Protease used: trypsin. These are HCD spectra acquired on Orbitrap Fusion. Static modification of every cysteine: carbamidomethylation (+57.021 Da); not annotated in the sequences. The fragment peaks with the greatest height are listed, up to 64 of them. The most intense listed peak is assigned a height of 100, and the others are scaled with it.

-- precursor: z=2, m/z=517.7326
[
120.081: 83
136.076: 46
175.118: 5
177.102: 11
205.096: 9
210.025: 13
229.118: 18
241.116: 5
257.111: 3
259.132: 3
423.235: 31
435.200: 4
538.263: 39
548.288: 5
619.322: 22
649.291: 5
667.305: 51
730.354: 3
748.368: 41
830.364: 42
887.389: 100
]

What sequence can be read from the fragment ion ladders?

The precursor is at m/z 517.7326, its charge is 2+, and its neutral mass is 1033.451 Da.

The y-ion series, read from the C-terminus, with a start of 19.018 (water plus a proton):
y1 175.118: +156.100 = R
y3 423.235: +248.117 = a gap consistent with F + T
y4 538.263: +115.028 = D
y5 667.305: +129.042 = E
y6 830.364: +163.059 = Y
y7 887.389: +57.025 = G
What remains between the final y ion and the whole peptide (MH+)? 147.07 = F

These steps get as far as FGYED[248.117]R, leaving the gaps open.

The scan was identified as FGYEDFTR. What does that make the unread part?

- FT: calculated 248.116, observed 248.117
The peptide's calculated mass is 1033.451 Da.

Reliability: 0.99
What each peak is: 120.08 (Imm-F) | 136.08 (Imm-Y) | 175.12 (y(1)) | 177.10 (a(2)) | 205.10 (b(2)) | 423.24 (y(3)) | 435.20 (y(7)-H2O^2) | 538.26 (y(4)) | 649.29 (y(5)-H2O) | 667.31 (y(5)) | 830.36 (y(6)) | 887.39 (y(7))